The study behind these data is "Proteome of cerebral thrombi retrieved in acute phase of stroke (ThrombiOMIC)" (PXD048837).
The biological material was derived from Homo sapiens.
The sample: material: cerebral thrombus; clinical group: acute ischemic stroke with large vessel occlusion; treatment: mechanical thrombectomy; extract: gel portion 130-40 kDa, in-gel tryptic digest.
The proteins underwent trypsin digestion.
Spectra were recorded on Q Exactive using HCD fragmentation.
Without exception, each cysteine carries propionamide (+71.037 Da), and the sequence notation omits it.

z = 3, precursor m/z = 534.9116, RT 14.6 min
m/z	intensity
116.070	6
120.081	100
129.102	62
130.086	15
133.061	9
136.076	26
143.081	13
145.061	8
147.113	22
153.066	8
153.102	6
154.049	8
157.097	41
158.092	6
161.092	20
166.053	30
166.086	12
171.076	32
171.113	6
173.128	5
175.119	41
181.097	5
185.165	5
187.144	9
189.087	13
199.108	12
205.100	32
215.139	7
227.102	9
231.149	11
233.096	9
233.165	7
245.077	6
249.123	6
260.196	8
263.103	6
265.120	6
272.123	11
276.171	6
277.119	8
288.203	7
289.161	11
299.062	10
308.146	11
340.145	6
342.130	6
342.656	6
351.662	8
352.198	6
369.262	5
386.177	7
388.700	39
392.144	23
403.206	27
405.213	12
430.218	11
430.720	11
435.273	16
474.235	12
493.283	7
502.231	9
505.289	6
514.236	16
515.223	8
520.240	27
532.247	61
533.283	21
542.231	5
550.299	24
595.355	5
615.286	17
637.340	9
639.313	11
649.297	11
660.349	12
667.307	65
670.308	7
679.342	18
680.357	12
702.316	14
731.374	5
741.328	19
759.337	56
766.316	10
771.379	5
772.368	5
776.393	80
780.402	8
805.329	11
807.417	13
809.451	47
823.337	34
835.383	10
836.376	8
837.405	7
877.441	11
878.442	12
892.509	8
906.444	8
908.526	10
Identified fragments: 175.119 y1 +R, 289.161 y2 +N, 403.206 y3 +N, 532.247 y4 +E, 340.145 y5++ +M(ox), 766.316 y6 +S, 823.337 y7 +G, 276.171 b2 +KF, 405.213 b3 +E, 520.240 b4 +D, 667.307 b5 +F, 158.092 y1-NH3, 386.177 y3-NH3, 514.236 y4-H2O, 515.223 y4-NH3, 615.286 y5-CH4SO, 308.146 y5-CH4SO++, 702.316 y6-CH4SO, 759.337 y7-CH4SO, 805.329 y7-H2O, 502.231 b4-H2O, 649.297 b5-H2O, 906.444 b8-H2O, 639.313 a5, 392.144 int FED, 120.081 imm(F)
Plausible peptides:
  KFEDFLGSM(ox)ENNR - 99%
Elemental formula: C68H103N19O24S
Calculated monoisotopic mass: 1601.7144 Da
Mass error: -0.9 ppm
Share of listed intensity explained: 38%
Backbone bonds with an ion: 11 of 12
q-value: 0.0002
Protein: Spectrin beta chain, erythrocytic (SPTB, P11277)
Observed mass: 1601.713 Da